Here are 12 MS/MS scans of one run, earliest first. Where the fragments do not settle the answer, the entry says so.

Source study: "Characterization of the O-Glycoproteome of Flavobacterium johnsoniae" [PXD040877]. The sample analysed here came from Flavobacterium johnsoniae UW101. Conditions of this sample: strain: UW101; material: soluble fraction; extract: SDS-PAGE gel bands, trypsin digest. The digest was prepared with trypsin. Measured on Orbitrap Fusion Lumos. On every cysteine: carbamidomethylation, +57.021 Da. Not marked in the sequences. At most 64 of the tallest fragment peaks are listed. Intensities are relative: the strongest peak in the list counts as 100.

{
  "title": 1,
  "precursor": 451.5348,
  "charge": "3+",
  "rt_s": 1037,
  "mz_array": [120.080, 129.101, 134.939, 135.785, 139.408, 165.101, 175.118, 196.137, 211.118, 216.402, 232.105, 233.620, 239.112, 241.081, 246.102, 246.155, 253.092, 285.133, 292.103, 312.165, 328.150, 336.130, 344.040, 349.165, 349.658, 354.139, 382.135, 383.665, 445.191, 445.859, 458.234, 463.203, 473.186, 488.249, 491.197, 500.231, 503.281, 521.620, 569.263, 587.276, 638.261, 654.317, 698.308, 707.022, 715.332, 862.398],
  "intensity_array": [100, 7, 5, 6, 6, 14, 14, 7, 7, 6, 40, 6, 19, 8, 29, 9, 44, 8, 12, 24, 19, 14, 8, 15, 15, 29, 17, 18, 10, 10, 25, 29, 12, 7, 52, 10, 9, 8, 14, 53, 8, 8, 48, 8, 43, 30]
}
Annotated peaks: none
Peptide call: unassigned

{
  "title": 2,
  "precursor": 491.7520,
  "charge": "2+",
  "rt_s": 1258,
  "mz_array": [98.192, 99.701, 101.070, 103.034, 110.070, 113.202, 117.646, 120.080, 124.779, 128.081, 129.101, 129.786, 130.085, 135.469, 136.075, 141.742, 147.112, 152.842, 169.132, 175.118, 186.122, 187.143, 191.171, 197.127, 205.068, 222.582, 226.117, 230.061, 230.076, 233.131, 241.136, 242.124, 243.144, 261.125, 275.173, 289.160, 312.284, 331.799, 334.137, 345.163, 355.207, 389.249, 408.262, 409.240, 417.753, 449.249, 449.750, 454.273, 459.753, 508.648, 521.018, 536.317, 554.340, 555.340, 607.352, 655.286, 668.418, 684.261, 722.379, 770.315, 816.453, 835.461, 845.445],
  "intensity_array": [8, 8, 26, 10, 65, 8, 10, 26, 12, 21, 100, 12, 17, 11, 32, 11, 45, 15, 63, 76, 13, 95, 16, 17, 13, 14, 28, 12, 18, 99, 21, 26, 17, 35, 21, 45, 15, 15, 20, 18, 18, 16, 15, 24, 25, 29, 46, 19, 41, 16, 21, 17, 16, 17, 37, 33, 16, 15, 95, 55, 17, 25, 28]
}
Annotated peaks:
- y1, 147.112
- y3, 389.249
- y4, 536.317
- y5, 607.352
- y6, 722.379
- y7, 835.461
- b2, 261.125
- y1-H2O, 129.101
- y1-NH3, 130.085
- b2-CH4SO, 197.127
- a2, 233.131
- prec-CH4SO^2, 459.753
- int. DAF, 334.137
- immonium F, 120.080
Peptide call: M[Oxidation]LDAFNKK - firm

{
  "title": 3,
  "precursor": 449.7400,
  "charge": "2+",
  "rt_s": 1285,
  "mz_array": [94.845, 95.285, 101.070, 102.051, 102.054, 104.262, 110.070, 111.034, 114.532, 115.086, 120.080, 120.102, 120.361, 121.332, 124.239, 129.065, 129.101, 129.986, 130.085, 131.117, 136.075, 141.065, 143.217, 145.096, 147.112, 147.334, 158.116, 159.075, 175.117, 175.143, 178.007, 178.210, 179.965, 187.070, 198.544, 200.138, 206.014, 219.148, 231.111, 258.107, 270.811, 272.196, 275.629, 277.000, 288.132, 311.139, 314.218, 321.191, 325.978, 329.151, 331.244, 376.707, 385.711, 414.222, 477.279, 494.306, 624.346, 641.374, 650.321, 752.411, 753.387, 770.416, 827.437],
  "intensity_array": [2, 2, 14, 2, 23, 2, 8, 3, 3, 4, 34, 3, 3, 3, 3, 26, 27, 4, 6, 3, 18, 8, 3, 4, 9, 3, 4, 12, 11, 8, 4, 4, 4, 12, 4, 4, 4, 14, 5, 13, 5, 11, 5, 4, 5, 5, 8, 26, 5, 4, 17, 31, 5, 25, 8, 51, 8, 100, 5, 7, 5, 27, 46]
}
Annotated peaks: none
Peptide call: no confident match

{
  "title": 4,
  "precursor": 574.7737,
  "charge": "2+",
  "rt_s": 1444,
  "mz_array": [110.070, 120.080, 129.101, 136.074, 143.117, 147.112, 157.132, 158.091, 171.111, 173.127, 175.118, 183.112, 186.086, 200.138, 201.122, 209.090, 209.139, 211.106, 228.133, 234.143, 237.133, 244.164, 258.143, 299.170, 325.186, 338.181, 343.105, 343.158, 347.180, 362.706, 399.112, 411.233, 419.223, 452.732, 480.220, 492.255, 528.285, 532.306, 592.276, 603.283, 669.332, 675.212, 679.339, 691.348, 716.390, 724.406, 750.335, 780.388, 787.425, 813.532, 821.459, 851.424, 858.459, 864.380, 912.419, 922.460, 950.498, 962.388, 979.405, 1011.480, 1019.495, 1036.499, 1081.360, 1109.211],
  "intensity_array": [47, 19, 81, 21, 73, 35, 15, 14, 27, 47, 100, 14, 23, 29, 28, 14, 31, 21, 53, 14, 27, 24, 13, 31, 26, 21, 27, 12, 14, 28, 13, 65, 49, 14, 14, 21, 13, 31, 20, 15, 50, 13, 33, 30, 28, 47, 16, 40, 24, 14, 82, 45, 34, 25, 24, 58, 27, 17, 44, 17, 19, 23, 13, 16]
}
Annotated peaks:
- y1, 175.118
- y5, 669.332
- y7, 912.419
- y8, 1011.480
- b2, 237.133
- b4, 480.220
- y1-NH3, 158.091
- b3-H2O, 347.180
- a2, 209.139
- immonium H, 110.070
- immonium F, 120.080
- immonium Y, 136.074
Peptide call: HVQDPYSFR - fair

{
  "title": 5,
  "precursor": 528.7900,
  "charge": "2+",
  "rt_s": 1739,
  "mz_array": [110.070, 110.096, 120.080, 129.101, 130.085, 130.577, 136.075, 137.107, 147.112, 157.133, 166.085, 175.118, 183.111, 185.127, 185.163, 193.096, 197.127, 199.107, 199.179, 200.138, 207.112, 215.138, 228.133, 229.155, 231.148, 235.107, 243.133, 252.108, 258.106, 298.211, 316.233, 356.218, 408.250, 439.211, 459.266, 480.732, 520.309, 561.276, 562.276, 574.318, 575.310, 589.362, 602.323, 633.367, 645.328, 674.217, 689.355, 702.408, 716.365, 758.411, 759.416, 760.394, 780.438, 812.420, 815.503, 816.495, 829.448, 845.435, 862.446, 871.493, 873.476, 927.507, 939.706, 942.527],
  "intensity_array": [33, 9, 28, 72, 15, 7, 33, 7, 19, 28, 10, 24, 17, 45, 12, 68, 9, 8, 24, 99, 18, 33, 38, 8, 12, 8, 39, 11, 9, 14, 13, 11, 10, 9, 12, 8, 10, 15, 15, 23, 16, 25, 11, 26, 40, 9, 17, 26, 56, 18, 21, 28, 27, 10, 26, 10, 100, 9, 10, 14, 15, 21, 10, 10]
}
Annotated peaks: none
Peptide call: no peptide assigned

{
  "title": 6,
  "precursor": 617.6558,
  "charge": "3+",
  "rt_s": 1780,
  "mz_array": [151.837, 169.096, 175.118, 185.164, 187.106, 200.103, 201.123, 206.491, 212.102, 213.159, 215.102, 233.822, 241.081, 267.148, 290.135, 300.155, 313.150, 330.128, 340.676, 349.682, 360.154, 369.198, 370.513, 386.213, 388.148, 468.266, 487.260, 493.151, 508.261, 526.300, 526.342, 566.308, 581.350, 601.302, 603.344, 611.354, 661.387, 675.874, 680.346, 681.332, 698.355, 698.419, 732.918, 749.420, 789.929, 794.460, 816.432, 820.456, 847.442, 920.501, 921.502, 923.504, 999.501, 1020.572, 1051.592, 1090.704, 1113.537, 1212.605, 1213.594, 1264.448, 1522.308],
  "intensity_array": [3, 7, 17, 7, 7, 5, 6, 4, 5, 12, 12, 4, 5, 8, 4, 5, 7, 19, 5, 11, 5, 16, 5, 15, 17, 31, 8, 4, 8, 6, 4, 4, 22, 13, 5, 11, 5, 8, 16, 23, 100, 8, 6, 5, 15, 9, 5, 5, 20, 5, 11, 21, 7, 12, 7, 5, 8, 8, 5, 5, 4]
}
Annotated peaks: none
Peptide call: unassigned

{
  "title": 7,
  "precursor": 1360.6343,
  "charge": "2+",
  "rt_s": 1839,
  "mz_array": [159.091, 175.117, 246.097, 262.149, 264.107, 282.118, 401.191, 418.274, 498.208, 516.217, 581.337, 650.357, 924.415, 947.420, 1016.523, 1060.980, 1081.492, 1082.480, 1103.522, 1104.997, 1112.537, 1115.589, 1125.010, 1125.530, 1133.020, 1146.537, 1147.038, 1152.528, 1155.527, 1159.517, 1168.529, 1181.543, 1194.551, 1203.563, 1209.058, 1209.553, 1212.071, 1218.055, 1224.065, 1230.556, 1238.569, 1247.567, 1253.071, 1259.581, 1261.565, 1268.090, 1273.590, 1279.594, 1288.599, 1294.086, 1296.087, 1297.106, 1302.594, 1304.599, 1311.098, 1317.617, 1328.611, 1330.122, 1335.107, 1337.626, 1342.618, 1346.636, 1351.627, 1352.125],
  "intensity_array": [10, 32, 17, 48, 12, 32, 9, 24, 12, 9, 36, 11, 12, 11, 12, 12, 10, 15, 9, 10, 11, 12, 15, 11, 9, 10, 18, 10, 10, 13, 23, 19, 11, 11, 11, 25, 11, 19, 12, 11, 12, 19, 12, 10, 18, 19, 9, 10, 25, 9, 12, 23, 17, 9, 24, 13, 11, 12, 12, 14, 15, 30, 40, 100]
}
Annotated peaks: none
Peptide call: no confident match

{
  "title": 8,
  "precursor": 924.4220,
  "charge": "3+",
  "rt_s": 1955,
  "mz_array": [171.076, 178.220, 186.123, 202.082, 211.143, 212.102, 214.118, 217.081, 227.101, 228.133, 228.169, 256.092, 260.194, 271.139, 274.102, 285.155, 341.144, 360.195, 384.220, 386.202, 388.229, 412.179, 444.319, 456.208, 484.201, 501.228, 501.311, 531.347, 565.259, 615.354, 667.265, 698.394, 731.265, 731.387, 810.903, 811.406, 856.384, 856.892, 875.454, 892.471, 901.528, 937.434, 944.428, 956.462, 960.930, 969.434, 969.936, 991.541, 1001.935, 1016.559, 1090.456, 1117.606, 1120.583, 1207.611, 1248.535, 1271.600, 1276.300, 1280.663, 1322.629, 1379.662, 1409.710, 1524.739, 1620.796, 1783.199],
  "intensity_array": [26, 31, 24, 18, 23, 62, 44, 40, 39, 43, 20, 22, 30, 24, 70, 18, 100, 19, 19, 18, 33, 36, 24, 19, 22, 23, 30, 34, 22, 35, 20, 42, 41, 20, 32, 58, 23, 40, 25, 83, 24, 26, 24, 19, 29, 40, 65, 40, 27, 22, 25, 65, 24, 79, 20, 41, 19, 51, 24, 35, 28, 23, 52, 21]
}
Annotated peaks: none
Peptide call: no confident match

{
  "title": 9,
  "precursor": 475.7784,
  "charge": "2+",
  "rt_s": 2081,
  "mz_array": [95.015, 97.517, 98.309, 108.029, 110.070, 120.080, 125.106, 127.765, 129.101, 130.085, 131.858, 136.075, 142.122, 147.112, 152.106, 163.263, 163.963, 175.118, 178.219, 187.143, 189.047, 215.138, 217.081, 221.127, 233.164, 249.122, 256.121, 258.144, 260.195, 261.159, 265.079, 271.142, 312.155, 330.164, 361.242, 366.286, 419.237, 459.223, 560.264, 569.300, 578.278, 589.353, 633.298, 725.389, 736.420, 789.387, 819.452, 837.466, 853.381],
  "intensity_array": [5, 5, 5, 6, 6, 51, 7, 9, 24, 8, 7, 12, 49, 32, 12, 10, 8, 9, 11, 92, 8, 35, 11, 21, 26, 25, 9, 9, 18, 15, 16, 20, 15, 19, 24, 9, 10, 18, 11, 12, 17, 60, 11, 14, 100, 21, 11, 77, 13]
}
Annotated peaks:
- y1, 147.112
- y2, 260.195
- y3, 361.242
- y5, 589.353
- y6, 736.420
- y7, 837.466
- y7^2, 419.237
- b2, 215.138
- y1-H2O, 129.101
- y1-NH3, 130.085
- y7-H2O, 819.452
- a2, 187.143
- int. DT, 217.081
- int. TF-CO, 221.127
- int. FI-CO, 233.164
- int. TF, 249.122
- int. FI, 261.159
- int. IDT-H2O, 312.155
- int. IDT, 330.164
- immonium F, 120.080
Peptide call: ITFIDTIK - good

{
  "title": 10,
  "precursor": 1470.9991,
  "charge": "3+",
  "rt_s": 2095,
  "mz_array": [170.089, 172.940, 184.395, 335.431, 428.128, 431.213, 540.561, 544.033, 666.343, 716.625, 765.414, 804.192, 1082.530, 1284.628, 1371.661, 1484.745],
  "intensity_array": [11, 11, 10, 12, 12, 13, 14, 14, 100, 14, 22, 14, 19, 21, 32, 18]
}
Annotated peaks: none
Peptide call: not identified

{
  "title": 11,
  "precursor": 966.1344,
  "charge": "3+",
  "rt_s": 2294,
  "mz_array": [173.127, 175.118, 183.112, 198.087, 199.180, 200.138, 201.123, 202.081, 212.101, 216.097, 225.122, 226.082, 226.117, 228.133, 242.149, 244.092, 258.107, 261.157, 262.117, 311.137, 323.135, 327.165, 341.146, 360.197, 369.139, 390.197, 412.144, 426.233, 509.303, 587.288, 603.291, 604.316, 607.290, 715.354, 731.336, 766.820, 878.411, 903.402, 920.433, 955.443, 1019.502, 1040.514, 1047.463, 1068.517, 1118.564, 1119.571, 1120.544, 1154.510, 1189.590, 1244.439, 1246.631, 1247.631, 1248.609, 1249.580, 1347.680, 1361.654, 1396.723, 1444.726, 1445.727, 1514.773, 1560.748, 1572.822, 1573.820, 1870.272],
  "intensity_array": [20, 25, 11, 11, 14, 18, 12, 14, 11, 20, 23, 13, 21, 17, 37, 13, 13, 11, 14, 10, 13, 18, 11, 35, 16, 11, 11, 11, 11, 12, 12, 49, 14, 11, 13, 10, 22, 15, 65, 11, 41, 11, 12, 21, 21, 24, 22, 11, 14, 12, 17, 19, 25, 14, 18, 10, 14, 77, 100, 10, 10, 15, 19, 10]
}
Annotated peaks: none
Peptide call: no confident match

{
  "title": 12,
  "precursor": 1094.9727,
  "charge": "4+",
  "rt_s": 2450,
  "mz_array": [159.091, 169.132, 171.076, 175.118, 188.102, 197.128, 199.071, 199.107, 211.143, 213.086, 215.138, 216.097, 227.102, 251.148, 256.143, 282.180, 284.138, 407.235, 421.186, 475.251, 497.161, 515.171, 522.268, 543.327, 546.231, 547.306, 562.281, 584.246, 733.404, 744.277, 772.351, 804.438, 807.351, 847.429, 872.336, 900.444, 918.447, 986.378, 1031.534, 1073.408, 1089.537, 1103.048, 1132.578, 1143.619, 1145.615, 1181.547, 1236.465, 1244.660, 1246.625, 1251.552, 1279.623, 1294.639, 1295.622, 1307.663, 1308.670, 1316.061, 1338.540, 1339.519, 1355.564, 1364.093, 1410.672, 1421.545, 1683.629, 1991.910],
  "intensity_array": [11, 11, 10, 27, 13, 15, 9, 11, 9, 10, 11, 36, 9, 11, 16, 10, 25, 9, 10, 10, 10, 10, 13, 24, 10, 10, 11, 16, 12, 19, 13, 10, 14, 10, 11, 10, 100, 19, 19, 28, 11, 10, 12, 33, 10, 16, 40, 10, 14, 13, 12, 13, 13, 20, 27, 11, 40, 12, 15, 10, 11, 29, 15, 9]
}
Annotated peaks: none
Peptide call: unassigned